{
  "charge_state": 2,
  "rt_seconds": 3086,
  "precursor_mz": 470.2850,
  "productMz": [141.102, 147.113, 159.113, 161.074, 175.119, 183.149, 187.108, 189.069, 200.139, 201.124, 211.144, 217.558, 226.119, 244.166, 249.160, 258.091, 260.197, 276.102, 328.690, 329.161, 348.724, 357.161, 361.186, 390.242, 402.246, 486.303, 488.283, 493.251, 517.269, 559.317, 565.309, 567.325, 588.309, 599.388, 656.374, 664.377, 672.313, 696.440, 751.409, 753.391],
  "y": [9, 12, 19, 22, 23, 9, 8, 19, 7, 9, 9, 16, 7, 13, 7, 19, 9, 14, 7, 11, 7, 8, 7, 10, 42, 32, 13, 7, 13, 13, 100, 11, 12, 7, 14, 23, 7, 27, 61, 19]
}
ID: AATPLPTLR
Probability: 99%
Formula: C42H74N12O12
Theoretical neutral mass: 938.5549 Da
Matched intensity: 17%
Organism: Bos taurus
Neutral mass: 938.555 Da
Peak labels: 175.119 [y1]; 226.119 [b3-18]; 348.724 [y6(2+)]; 390.242 [y7-18(2+)]; 486.303 [y4]; 599.388 [y5]; 696.440 [y6]
Probably mixed in: GMSVYGLGR (2+, m/z 470.24): 189.069 [b2]; 276.102 [b3]; 402.246 [y4]; 565.309 [y5]; 664.377 [y6]; 751.409 [y7]

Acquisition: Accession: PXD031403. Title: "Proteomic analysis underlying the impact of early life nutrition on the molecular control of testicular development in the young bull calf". The biological source of the sample is Bos taurus. Experimental condition: material: testes parenchyma. The protease used was trypsin. Spectra were recorded on Q Exactive using HCD fragmentation.